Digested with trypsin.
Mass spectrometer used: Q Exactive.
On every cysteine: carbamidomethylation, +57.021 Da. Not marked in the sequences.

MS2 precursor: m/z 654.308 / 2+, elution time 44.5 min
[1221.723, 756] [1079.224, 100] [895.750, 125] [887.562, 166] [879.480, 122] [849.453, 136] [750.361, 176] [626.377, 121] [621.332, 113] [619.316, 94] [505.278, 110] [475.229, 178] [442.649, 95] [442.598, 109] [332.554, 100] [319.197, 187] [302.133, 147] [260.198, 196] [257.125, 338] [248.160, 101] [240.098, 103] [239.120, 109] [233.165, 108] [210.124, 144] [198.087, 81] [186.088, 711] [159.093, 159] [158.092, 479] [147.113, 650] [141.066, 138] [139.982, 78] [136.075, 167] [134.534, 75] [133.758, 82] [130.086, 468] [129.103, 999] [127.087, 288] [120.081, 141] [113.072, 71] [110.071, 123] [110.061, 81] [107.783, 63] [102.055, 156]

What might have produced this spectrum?
#1 NAATEAMGGWATK: 99%

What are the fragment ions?
y1+ +K (147.113); y2+ +T (248.160); y3+ +A (319.197); y4+ +W (505.278); y6+ +GG (619.316); y7+ +M (750.361); b2+ +NA (186.088); b3+ +A (257.125); y1-H2O+ (129.103); y1-NH3+ (130.086); b3-NH3+ (240.098); a2+ (158.092); int ATE (302.133); immonium E (102.055); immonium W (159.093)